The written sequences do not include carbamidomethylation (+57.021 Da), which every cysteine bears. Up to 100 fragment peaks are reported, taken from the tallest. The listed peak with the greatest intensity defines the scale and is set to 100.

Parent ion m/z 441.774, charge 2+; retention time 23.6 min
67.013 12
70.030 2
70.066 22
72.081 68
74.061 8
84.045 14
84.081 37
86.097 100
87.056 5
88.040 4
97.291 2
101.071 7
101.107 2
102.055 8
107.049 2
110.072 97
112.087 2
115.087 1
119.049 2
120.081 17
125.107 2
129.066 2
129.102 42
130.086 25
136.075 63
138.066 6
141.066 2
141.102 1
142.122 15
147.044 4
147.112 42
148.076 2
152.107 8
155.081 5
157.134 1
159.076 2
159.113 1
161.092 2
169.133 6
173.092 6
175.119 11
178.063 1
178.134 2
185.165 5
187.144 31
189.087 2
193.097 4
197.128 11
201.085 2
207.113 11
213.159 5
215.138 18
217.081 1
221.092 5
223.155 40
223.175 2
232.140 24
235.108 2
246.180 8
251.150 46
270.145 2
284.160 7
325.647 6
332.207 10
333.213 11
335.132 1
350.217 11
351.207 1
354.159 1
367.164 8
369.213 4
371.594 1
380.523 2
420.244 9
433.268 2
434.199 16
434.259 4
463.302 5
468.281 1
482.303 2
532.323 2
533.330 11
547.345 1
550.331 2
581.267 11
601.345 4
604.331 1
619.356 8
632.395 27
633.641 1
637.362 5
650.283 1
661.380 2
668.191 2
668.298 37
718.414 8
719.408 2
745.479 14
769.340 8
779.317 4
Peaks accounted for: V immonium = 72.081, K-NH3 immonium = 84.081, L/I immonium = 86.097, K immonium = 101.107, H immonium = 110.072, y1-H2O = 129.102, y1-NH3 = 130.086, y1 = 147.112, int(LV-CO) = 185.165, int(LV) = 213.159, a2 = 223.155, y2 = 246.180, b2 = 251.150, b3-H2O = 332.207, y3 = 333.213, b3 = 350.217, y4 = 420.244, b4 = 463.302, b5-H2O = 532.323, y5 = 533.330, b5 = 550.331, b6-H2O = 619.356, y6 = 632.395, b6 = 637.362, y7 = 745.479
Interpretation: HLVISSVK
ID confidence: 0.99
Elemental formula: C40H71N11O11; Theoretical neutral mass: 881.5335 Da; Explained intensity: 55%; Bonds covered: 7 of 7; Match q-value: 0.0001; Protein's organism: Toxoplasma gondii; Order not fixed by the main ion series: none
Likely also present: LTSFSDGR, 2+, precursor 441.72. Ions: y1 = 175.119, b2 = 215.138, y2 = 232.140, y4 = 434.199, y5 = 581.267, y6 = 668.298, y7 = 769.340

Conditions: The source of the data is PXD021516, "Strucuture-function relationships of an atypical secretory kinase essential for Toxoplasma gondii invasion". In terms of species, the sample is from Toxoplasma gondii GT1. The proteins had been digested by trypsin. The spectra were recorded on Q Exactive Plus.